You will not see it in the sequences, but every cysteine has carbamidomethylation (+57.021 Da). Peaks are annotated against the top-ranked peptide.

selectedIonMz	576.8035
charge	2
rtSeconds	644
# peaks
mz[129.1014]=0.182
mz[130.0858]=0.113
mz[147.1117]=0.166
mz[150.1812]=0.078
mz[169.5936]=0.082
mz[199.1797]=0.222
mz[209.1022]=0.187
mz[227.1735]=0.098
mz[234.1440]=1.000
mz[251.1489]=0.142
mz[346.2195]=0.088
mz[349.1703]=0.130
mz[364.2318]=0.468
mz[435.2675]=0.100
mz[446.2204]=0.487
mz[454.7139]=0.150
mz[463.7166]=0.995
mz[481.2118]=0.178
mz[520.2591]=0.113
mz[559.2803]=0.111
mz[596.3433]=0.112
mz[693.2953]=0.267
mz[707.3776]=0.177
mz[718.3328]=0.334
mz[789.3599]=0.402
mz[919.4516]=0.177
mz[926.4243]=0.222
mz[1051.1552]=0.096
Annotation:
129.10: y1-H2O
130.09: y1-NH3
147.11: y1
199.18: a2
209.10: internal HA
227.17: b2
234.14: y2
251.15: internal LH
346.22: b3-H2O
349.17: y3
364.23: b3
435.27: b4
446.22: y4
454.71: y9-H2O^2+
463.72: y9^2+
520.26: y10^2+
707.38: b7
718.33: y7
789.36: y8
919.45: b9
926.42: y9
Peptide matches:
- ILHASGQPN[Deamidated]SK: near certain
PTMs: deamidation on N9; Calculated mass: 1151.5935 Da; Matched intensity: 87%; From protein: Nucleolin homolog 1 (nucl-1, O45181)

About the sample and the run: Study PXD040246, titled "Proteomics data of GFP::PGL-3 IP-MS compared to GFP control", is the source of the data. The sample material stems from Caenorhabditis elegans. Recorded for this sample: material: embryos; treatment: heat stress (26 °C); extract: GFP-Trap immunoprecipitation. Digestion of the proteins employed trypsin. Acquired on Orbitrap Exploris 480 with HCD.